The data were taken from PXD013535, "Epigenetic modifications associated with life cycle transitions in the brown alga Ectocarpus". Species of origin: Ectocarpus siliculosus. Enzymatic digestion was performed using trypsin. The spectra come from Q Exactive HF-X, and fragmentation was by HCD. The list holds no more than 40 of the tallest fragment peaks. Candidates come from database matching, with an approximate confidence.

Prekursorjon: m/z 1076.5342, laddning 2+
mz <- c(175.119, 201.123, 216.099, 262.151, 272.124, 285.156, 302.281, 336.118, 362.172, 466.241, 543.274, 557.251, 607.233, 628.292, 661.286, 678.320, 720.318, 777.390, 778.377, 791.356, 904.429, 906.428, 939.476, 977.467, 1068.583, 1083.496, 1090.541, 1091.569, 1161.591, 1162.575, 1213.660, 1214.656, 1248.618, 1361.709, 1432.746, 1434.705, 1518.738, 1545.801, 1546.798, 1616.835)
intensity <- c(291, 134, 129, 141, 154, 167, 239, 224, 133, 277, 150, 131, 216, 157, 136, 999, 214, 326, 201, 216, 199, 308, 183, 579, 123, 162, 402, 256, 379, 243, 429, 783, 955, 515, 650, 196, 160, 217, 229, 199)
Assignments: y1 at 175.119, int. LS at 201.123, int. AEA at 272.124, b3 at 336.118, y3 at 466.241, b6 at 607.233, y5-NH3 at 661.286, y5 at 678.320, b7 at 720.318, y6 at 777.390, b8 at 791.356, b9 at 904.429, y7 at 906.428, y8 at 977.467, y9 at 1090.541, y10 at 1161.591, y11 at 1248.618, y12 at 1361.709, y13 at 1432.746, y14 at 1545.801, y14 iso1 at 1546.798, y15 at 1616.835
Leading candidate: YGDAEALALSALAEVPDQYR
Confidence: 99%
Other candidates: none close
Monoisotopic mass: 2151.0484 Da; Precursor error: +2.5 ppm; Explained intensity: 66%; Backbone bonds with an ion: 14 of 19; Source protein: U-box domain-containing protein (Esi_0002_0265, D7FQB4); Position in protein: 287-306; Organism: Ectocarpus siliculosus; Order not shown by the fragments: Y1-D3, A4-E5, P16-D17, Q18-Y19